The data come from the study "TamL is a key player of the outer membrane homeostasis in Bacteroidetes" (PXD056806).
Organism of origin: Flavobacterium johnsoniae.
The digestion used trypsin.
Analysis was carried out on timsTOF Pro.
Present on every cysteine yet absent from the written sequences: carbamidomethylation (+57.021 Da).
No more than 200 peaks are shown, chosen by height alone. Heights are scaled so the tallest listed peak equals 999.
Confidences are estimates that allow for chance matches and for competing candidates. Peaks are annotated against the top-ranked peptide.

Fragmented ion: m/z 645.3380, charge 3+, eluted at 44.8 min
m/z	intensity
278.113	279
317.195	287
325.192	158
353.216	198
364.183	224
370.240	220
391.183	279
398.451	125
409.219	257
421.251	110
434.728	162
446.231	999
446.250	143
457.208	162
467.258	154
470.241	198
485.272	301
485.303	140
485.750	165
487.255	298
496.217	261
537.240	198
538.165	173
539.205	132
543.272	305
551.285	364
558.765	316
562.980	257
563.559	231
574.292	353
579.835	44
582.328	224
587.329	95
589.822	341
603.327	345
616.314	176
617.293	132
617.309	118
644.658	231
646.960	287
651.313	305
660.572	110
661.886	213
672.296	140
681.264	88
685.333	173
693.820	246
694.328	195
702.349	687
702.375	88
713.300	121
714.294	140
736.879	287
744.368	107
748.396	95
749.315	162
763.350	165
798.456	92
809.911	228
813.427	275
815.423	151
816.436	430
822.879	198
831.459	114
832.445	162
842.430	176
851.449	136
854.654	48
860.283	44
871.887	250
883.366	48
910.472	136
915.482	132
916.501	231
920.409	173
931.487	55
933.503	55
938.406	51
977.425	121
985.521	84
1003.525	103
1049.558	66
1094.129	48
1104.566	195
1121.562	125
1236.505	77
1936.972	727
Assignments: 446.23 -> y4+, 702.35 -> y6+, 551.29 -> b11-H2O++, 574.29 -> y5+, 485.27 -> b5+, 317.20 -> y3+, 391.18 -> int(TTST), 813.43 -> b8-NH3+, 916.50 -> y8+, 582.33 -> b6+, 1104.57 -> y10+, 685.33 -> y6-NH3+, 467.26 -> b5-H2O+, 815.42 -> y7+, 1003.53 -> y9+, 985.52 -> y9-H2O+, 931.49 -> b9+
Putative peptide: KSPTAPFTTSTLQQEAAR
P(correct): 99%
Mods: none
Elemental formula: C83H136N24O29
Monoisotopic mass: 1932.9905 Da
Error: +0.9 ppm
Bond coverage: 10 of 17
Protein match: DNA topoisomerase 1 (topA, A0A1M5FPT6)
Residues: 250-267
Neutral mass: 1932.992 Da